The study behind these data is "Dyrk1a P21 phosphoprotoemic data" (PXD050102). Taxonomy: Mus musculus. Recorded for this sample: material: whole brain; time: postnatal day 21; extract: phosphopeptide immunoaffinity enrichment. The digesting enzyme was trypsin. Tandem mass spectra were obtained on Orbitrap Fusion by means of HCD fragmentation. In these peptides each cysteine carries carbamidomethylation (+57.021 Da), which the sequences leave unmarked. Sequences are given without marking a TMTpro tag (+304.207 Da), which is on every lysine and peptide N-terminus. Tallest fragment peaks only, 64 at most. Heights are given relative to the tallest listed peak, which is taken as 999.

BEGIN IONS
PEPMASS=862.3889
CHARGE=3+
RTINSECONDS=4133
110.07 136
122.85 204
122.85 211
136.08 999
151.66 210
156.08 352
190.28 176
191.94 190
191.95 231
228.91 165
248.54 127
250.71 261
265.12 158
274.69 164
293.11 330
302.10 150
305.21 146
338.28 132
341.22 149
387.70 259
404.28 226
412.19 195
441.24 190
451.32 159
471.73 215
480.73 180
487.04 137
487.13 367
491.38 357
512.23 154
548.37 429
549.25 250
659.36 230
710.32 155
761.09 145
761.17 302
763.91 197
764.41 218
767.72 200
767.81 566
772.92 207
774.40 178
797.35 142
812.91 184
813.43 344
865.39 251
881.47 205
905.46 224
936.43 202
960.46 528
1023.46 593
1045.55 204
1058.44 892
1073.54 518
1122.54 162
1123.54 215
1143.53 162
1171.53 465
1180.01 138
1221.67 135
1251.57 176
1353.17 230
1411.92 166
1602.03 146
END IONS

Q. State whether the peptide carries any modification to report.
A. Yes. Present: phosphorylation on S3.

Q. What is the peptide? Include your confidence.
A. VGS(ph)EDEGLYEVSATNTHGQAH
Reliability: 99%

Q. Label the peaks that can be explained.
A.
110.07 H immonium
136.08 Y immonium
156.08 y1
265.12 internal YE-CO
293.11 internal YE
302.10 internal DEG
305.21 tag ion
404.28 b1
412.19 y4
512.23 y10^2
549.25 y5
659.36 b4-H3PO4
774.40 b5-H3PO4
865.39 y8
936.43 y9
960.46 b7-H3PO4
1023.46 y10
1058.44 b7
1073.54 b8-H3PO4
1122.54 y11
1123.54 y11 M+1
1143.53 a8
1171.53 b8
1180.01 b19^2
1251.57 y12

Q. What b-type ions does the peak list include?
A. b1, b7, b8 and b19.

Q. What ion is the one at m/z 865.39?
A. It is y8 at m/z 865.39: the last 8 residues (TNTHGQAH), charge 1+.

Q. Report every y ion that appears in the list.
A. y1, y4, y5, y8, y9, y10, y11 and y12.

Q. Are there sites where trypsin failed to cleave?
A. It has none.